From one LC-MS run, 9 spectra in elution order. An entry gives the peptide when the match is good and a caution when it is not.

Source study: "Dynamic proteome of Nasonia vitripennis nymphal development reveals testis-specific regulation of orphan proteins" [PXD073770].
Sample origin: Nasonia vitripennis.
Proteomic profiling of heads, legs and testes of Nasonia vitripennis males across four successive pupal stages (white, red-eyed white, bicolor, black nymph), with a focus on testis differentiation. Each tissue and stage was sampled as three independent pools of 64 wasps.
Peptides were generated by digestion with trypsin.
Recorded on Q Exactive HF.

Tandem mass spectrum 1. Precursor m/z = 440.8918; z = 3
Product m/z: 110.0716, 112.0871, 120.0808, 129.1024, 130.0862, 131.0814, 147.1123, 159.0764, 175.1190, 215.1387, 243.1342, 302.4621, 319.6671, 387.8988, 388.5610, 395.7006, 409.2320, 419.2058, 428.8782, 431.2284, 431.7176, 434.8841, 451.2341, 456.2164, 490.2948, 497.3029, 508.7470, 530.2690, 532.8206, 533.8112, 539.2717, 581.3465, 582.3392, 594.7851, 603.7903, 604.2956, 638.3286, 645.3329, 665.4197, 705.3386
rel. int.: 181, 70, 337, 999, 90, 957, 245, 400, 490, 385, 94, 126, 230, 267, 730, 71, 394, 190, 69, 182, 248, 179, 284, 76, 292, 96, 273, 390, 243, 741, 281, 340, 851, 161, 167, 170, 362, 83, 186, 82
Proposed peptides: no confident match

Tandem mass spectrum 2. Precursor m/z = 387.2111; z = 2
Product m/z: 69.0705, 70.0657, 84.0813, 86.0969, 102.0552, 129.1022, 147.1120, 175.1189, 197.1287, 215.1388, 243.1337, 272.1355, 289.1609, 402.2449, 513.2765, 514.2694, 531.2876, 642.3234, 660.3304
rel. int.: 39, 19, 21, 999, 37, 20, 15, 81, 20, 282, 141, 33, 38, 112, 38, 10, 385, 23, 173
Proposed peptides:
- LEGALDR - more likely than not, 65%
Explained peaks:
86.0969 L/I immonium
102.0552 E immonium
175.1189 y1
215.1388 a2
243.1337 b2
272.1355 y2-H2O
513.2765 y5-H2O
514.2694 y5-NH3
531.2876 y5
642.3234 y6-H2O
660.3304 y6

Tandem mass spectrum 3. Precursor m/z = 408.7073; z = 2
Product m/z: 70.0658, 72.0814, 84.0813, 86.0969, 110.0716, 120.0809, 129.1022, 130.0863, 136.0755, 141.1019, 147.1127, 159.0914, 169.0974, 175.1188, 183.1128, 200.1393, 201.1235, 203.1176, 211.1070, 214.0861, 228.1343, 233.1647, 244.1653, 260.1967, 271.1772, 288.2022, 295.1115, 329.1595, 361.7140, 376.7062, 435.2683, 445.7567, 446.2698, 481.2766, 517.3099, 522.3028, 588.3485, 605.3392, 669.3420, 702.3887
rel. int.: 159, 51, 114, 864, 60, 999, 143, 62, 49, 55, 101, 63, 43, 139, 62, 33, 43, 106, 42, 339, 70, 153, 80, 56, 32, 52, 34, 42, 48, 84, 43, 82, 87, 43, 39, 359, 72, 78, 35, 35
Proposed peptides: unassigned

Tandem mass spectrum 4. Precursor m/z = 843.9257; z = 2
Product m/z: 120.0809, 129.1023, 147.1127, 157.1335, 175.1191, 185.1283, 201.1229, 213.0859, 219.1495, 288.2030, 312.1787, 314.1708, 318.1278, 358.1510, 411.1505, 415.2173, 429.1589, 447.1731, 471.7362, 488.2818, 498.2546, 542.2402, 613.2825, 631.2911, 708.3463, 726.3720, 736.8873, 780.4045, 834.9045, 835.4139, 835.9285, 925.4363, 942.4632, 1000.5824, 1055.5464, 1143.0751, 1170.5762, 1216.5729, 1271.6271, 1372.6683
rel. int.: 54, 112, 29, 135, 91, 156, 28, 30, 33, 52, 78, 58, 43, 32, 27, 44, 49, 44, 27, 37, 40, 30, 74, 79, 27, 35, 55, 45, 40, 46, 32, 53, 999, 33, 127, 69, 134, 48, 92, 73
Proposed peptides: no reliable match

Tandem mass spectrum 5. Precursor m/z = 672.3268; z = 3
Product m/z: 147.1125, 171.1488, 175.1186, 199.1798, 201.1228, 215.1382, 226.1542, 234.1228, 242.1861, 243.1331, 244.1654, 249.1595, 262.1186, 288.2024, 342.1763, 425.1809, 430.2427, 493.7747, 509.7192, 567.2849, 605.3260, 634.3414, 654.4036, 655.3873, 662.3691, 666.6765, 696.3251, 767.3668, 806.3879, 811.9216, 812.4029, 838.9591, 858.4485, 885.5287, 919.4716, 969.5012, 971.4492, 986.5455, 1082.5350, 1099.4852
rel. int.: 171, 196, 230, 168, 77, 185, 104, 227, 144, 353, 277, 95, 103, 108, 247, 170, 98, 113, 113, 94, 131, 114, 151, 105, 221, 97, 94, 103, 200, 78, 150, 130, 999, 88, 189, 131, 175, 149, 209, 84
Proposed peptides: no confident match

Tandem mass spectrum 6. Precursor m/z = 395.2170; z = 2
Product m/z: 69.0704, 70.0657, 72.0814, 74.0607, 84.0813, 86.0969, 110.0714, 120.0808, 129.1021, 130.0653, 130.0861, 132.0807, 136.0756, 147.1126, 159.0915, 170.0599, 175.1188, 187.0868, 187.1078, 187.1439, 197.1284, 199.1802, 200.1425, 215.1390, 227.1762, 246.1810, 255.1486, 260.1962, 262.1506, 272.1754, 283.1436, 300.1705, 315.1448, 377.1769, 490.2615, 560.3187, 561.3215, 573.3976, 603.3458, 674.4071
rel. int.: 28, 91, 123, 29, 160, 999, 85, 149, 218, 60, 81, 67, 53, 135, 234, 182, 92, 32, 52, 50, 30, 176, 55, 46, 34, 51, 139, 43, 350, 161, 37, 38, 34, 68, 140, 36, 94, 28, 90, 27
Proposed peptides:
- WIAGSQK - more likely than not, 65%
Explained peaks:
84.0813 K-NH3 immonium
86.0969 L/I immonium
129.1021 y1-H2O
130.0861 y1-NH3
147.1126 y1
159.0915 W immonium
272.1754 a2
300.1705 b2
490.2615 y5
603.3458 y6

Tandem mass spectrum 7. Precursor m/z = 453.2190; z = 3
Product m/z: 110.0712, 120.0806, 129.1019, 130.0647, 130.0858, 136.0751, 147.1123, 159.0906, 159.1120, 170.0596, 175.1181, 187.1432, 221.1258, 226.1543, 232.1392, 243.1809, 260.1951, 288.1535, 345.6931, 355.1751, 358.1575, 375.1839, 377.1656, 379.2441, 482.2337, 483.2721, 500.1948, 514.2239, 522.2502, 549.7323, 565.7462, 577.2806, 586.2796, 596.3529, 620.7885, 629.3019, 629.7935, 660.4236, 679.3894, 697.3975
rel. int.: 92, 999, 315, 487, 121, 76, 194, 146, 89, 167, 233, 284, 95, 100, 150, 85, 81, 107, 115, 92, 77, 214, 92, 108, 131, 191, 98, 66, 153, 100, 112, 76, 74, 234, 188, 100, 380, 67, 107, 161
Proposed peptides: no confident match

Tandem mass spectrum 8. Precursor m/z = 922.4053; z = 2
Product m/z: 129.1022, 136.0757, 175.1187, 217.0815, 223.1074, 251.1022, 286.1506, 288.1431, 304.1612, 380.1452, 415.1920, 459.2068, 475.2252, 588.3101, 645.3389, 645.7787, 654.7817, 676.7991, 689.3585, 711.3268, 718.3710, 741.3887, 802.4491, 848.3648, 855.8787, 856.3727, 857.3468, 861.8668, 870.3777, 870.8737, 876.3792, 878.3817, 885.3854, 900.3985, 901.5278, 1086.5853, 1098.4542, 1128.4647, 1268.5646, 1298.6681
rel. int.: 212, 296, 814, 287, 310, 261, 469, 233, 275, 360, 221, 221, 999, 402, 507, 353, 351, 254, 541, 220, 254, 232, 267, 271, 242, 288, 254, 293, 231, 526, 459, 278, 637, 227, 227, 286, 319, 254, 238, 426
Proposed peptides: not identified

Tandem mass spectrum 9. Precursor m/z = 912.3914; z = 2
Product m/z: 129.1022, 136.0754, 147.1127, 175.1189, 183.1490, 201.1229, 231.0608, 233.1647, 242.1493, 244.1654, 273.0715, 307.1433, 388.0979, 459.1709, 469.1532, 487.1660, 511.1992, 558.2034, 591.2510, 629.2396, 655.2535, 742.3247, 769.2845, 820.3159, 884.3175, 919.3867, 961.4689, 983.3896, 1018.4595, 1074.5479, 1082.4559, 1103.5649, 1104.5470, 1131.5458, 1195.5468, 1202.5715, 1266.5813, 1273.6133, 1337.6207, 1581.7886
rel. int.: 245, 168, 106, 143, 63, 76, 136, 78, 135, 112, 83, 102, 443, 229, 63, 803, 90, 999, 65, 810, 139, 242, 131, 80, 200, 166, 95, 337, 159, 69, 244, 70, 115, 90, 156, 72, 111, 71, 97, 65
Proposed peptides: no peptide assigned